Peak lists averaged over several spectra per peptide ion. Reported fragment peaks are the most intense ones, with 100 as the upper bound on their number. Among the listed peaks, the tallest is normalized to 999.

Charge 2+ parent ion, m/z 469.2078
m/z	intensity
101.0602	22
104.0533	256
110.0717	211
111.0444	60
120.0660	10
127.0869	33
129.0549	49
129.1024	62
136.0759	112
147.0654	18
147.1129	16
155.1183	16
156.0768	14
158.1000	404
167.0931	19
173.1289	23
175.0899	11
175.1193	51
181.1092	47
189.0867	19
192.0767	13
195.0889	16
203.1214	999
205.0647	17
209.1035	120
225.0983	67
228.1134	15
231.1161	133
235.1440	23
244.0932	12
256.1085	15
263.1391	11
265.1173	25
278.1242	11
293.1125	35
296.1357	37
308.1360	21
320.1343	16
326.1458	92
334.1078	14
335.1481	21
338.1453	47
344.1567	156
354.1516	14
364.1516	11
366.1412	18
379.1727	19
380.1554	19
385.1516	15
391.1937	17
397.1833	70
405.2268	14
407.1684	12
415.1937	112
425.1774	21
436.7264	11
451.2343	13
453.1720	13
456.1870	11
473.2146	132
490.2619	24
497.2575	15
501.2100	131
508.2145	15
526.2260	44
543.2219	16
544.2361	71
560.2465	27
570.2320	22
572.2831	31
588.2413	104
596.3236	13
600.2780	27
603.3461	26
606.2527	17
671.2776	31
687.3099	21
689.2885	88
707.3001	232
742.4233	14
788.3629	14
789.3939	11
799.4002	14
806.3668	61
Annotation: y1 +T at 120.0660 | y3 +HS at 344.1567 | y4 +A at 415.1937 | y5 +E at 544.2361 | y6 +Y at 707.3001 | y6 2+ at 354.1516 | y7 +V at 806.3668 | b2 +MV at 231.1161 | y2-H2O at 189.0867 | y3-H2O at 326.1458 | y4-H2O at 397.1833 | y5-H2O at 526.2260 | y6-H2O at 689.2885 | y7-H2O at 788.3629 | a2 at 203.1214 | int AH-CO at 181.1092 | int AH at 209.1035 | int HS at 225.0983 | int VY-CO at 235.1440 | int VY at 263.1391 | int YE-CO at 265.1173 | int AHS-H2O at 278.1242 | int YE at 293.1125 | int AHS at 296.1357 | int EAH-H2O at 320.1343 | int EAH at 338.1453 | int YEA at 364.1516 | int EAHS at 425.1774 | int YEAH at 501.2100 | immonium M at 104.0533 | immonium H at 110.0717 | immonium Y at 136.0759
Top candidate: MVYEAHST (0.99)
Formula: C40H60N10O14S
Monoisotopic mass: 936.4011 Da
Backbone bonds with an ion: 6 of 7
Source protein: D-tagatose-1,6-bisphosphate aldolase subunit GatZ (gatZ, P0C8J8)
Organism: Escherichia coli

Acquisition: organism=Escherichia coli. The technique used to fragment the peptides was HCD.